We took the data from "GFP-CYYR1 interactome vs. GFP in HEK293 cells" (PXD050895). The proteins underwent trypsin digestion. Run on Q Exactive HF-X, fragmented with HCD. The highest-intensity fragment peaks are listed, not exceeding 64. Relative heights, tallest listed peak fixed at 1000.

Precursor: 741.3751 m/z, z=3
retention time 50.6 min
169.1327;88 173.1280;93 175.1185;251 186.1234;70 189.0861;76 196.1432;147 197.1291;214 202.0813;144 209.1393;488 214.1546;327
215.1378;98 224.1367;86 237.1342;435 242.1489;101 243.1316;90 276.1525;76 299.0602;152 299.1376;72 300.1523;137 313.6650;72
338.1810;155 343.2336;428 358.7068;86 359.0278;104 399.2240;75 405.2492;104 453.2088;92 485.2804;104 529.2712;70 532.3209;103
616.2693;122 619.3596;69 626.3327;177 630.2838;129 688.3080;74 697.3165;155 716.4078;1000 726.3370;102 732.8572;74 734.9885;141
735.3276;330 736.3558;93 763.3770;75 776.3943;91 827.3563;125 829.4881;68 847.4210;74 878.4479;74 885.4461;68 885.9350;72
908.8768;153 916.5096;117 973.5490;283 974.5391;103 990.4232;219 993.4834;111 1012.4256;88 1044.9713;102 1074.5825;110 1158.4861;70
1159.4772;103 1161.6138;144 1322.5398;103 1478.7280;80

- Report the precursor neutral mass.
  The neutral mass is 2221.103 Da, from (m/z − 1.00728) × 3.

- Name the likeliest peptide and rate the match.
  HVTDYKTSESTGSLPSPFLR
Confidence: 99%
Runners-up: none in contention

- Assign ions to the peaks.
  716.4078 is y6, 209.1393 is a2, 237.1342 is b2, 973.5490 is y9, 175.1185 is y1, 338.1810 is b3, 697.3165 is b13++, 1161.6138 is y11, 616.2693 is b5, 916.5096 is y8, 993.4834 is y18++, 1074.5825 is y10, 532.3209 is y4, 453.2088 is b4, 358.7068 is y6++, 1478.7280 is y14, 189.0861 is int(TS), 688.3080 is b13-H2O++, 619.3596 is y5, 829.4881 is y7, 885.4461 is y16++

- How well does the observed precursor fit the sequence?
  The error is +0.9 ppm relative to the theoretical m/z of 741.3744.

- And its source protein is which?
  Proteasome assembly chaperone 1 (PSMG1, O95456), residues 171 to 190.

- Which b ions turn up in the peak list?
  b2, b3, b4, b5 and b13.

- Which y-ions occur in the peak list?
  y1, y4, y5, y6, y7, y8, y9, y10, y11, y14, y16 and y18.